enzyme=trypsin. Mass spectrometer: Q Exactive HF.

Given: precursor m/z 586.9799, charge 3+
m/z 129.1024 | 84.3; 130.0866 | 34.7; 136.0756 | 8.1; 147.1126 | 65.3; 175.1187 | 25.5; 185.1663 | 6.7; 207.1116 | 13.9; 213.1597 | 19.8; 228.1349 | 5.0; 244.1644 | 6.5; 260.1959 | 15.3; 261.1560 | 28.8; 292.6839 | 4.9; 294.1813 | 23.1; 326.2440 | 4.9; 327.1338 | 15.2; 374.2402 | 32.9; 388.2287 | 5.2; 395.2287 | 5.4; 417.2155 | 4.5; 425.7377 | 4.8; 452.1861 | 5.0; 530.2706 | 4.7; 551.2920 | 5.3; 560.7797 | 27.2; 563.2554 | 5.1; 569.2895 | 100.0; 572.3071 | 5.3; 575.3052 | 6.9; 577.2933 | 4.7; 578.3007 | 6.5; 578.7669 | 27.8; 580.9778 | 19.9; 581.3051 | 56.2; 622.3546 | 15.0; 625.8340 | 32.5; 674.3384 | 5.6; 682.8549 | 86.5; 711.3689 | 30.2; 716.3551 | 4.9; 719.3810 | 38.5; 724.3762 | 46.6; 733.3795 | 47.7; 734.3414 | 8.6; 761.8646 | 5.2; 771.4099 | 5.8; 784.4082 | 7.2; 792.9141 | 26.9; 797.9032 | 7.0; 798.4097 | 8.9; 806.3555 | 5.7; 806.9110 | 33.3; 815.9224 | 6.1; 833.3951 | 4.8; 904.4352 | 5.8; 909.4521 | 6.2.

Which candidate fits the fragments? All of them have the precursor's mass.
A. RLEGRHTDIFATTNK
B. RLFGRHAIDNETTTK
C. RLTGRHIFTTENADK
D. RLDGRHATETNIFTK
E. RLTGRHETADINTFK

RLTGRHETADINTFK, option E. Matching b and y ions: 5 for A, 2 for B, 3 for C, 7 for D and 11 for E.

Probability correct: 99%
Annotated peaks: 129.1024 is y1-H2O; 130.0866 is y1-NH3; 147.1126 is y1; 228.1349 is int IN; 292.6839 is b5^2+; 294.1813 is y2; 395.2287 is y3; 425.7377 is b7^2+; 560.7797 is b10-NH3^2+; 569.2895 is b10^2+; 580.9778 is precursor-H2O^3+; 581.3051 is precursor-NH3^3+; 622.3546 is y5; 625.8340 is b11^2+; 674.3384 is b12-NH3^2+; 682.8549 is b12^2+; 724.3762 is b13-H2O^2+; 733.3795 is b13^2+; 792.9141 is y14-H2O^2+; 797.9032 is b14-H2O^2+; 798.4097 is b14-H2O^2+ isotope; 806.9110 is b14^2+